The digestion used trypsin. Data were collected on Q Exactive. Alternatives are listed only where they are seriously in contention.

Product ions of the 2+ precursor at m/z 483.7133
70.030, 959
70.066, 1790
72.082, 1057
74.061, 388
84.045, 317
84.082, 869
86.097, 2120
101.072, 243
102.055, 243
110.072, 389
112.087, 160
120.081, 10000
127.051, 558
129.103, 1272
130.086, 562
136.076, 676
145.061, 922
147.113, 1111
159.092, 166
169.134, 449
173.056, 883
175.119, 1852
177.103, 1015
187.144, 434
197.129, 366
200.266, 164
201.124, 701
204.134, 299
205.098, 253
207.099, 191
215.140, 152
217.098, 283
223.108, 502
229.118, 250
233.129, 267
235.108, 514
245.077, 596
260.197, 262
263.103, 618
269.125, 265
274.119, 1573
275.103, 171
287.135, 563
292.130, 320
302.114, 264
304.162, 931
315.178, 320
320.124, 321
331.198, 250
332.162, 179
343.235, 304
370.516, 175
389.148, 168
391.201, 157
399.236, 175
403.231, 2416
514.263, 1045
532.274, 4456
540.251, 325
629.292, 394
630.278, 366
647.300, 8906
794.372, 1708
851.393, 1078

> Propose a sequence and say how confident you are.
N[+0.9840]GFDEVER
Estimated probability: 99%

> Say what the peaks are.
{"120.081": "Imm-F", "647.300": "y5", "532.274": "y4", "403.231": "y3", "175.119": "y1", "794.372": "y6", "851.393": "y7", "72.082": "Imm-V", "514.263": "y4-18", "177.103": "internal-GF-28", "304.162": "y2", "145.061": "a2", "173.056": "b2", "201.124": "internal-EV-28", "263.103": "internal-FD", "245.077": "internal-DE", "287.135": "y2-17", "235.108": "internal-FD-28", "629.292": "y5-18", "630.278": "y5-17", "320.124": "b3", "292.130": "a3", "84.045": "Imm-E-18", "302.114": "b3-18", "205.098": "internal-GF", "229.118": "internal-EV", "102.055": "Imm-E", "112.087": "Imm-R-17"}

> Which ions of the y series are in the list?
y1, y2, y3, y4, y5, y6 and y7.

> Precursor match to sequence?
The m/z should be 483.7118 in theory, so the error is +3.1 ppm.

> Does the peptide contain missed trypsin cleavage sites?
No site was missed.